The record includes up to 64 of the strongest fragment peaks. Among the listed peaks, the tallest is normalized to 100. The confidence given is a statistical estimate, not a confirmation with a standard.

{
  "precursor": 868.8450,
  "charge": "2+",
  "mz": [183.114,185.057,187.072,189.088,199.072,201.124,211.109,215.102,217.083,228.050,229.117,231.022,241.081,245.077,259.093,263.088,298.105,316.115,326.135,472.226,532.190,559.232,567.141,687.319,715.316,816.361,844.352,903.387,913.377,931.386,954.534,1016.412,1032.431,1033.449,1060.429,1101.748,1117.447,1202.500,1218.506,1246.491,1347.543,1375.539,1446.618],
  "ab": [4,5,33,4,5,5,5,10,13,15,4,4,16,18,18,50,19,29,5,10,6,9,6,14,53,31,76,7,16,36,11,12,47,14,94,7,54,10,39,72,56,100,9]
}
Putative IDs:
  RGGGSGGGEESEGEEVDE, high, 99%
Modifications: none | Elemental formula: C65H101N21O35 | Calculated monoisotopic mass: 1735.6769 Da | Error: -0.8 ppm | Intensity explained: 90% | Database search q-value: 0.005 | Neutral mass: 1735.675 Da | Cleavage: one end was not made by the enzyme | Order not fixed by the main ion series: R1-G6, G7-E9, D17-E18
Annotation:
m/z 187.072: GE internal
m/z 189.088: ES-CO internal
m/z 199.072: ES-H2O internal
m/z 201.124: EV-CO internal
m/z 211.109: EV-H2O internal
m/z 215.102: VD internal
m/z 217.083: ES internal
m/z 229.117: EV internal
m/z 241.081: EE-H2O internal
m/z 245.077: y2-H2O
m/z 259.093: EE internal
m/z 263.088: y2
m/z 298.105: GEE-H2O internal
m/z 316.115: GEE internal
m/z 472.226: b6
m/z 559.232: b13²⁺
m/z 687.319: a9
m/z 715.316: b9
m/z 816.361: a10
m/z 844.352: b10
m/z 903.387: a11
m/z 913.377: b11-H2O
m/z 931.386: b11
m/z 1032.431: a12
m/z 1060.429: b12
m/z 1117.447: b13
m/z 1218.506: a14
m/z 1246.491: b14
m/z 1347.543: a15
m/z 1375.539: b15

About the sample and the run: Biological source: Homo sapiens. The sample: strain: Jurkat Flp-In T-REx; material: GFP-trap immunoprecipitate from cell lysate. For digestion, trypsin was used. Instrument: Q Exactive. The peak lists were processed by MaxQuant, which moves fragments of known charge to their 1+ m/z.